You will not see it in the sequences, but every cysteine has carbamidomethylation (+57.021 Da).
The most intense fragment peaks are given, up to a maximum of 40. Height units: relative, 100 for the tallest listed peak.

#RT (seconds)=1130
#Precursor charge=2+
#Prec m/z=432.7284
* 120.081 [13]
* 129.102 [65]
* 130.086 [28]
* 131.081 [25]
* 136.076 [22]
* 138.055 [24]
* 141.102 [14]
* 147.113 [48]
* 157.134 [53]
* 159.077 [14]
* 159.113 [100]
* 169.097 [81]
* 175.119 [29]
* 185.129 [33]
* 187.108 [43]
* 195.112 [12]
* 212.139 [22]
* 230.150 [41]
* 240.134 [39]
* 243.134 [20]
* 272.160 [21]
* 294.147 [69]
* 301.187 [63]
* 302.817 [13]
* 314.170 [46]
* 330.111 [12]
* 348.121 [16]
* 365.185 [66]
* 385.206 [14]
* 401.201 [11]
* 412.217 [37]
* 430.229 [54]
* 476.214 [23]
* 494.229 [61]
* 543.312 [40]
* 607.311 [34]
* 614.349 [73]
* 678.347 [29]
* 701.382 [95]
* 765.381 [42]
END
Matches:
  VSAIEAM[Oxidation]K (prob. 99%)
Formula: C36H65N9O13S; Theoretical neutral mass: 863.4423 Da; Mass error: -0.0 ppm; Share of listed intensity explained: 88%; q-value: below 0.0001; Neutral mass: 863.442 Da; Residues whose order the peaks leave open: none
Interpreted peaks:
147.113 y1
294.147 y2
365.185 y3
494.229 y4
607.311 y5
678.347 y6
765.381 y7
187.108 b2
129.102 y1-H2O
130.086 y1-NH3
301.187 y3-CH4SO
430.229 y4-CH4SO
476.214 y4-H2O
543.312 y5-CH4SO
614.349 y6-CH4SO
701.382 y7-CH4SO
169.097 b2-H2O
240.134 b3-H2O
159.113 a2
230.150 a3
131.081 SA-CO internal
157.134 AI-CO internal
159.077 SA internal
185.129 AI internal
243.134 IE internal
272.160 SAI internal
314.170 AIE internal
330.111 EAM[Oxidation]-H2O internal
348.121 EAM[Oxidation] internal
385.206 AIEA internal
401.201 SAIE internal

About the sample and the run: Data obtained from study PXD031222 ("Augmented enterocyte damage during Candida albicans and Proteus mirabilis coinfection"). The study's record names Candida albicans and Proteus mirabilis HI4320. Sample conditions: strain: HI4320; medium: KBM cell culture medium; treatment: none (unconditioned medium); time: 5 h. Enzyme used for proteolysis: trypsin. Recorded on Q Exactive HF.